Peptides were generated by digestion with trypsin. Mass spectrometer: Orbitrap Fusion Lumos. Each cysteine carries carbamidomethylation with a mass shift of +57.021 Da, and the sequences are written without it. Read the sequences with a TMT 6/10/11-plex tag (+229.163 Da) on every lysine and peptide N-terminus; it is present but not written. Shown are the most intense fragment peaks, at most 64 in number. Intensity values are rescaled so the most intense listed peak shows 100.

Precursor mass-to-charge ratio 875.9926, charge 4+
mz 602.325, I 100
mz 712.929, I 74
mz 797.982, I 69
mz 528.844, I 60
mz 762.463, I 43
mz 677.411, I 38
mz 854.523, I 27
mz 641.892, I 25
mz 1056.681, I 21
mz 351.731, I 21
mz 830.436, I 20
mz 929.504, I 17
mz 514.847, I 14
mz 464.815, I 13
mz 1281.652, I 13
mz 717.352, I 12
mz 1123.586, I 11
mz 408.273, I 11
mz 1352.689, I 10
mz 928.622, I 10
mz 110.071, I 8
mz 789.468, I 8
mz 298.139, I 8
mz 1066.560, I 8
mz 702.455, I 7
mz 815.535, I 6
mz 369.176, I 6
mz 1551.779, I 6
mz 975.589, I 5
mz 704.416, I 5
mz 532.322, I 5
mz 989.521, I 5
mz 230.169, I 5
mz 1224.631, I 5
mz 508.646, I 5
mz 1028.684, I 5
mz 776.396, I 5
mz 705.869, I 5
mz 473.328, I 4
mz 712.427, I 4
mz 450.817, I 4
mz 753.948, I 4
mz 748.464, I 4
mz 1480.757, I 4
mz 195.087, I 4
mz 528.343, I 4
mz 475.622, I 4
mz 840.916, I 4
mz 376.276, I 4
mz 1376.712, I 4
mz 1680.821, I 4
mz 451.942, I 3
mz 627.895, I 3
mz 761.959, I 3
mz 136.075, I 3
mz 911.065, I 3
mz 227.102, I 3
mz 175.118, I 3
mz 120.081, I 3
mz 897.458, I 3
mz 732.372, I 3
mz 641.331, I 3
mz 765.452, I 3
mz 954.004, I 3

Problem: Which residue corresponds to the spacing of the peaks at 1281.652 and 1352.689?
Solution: With a residue mass of 71.037, alanine (A) matches the gap of 71.037.

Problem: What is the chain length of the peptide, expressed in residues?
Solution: Length: 30 residues.

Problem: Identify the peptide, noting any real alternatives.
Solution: KDLLQPEAAVALLEAQAGTGHVIDPATSAR, high

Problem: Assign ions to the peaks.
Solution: 175.118 -> y1 +R, 602.325 -> y6, 717.352 -> y7 +D, 830.436 -> y8 +I, 929.504 -> y9 +V, 1066.560 -> y10 +H, 1123.586 -> y11 +G, 1224.631 -> y12 +T, 1281.652 -> y13 +G, 641.331 -> y13(2+), 1352.689 -> y14 +A, 1480.757 -> y15 +Q, 1551.779 -> y16 +A, 776.396 -> y16(2+), 1680.821 -> y17 +E, 840.916 -> y17(2+), 897.458 -> y18(2+) +L, 954.004 -> y19(2+) +L, 989.521 -> y20(2+) +A, 702.455 -> b2 +KD, 351.731 -> b2(2+), 815.535 -> b3 +L, 408.273 -> b3(2+), 928.622 -> b4 +L, 464.815 -> b4(2+), 1056.681 -> b5 +Q, 528.844 -> b5(2+), 641.892 -> b7(2+) +PE, 677.411 -> b8(2+) +A, 712.929 -> b9(2+) +A, 762.463 -> b10(2+) +V, 797.982 -> b11(2+) +A, 854.523 -> b12(2+) +L, 911.065 -> b13(2+) +L, 975.589 -> b14(2+) +E, 704.416 -> b9-NH3(2+), 753.948 -> b10-NH3(2+), 789.468 -> b11-NH3(2+), 1028.684 -> a5, 195.087 -> int. GH, 227.102 -> int. PE, 298.139 -> int. PEA, 369.176 -> int. PEAA, 110.071 -> immonium H, 230.169 -> cleaved tag

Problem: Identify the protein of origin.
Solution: Plectin (PYGM, A0ABI7VTX6), residues 3432 to 3461.

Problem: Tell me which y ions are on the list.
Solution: y1, y6, y7, y8, y9, y10, y11, y12, y13, y14, y15, y16, y17, y18, y19 and y20.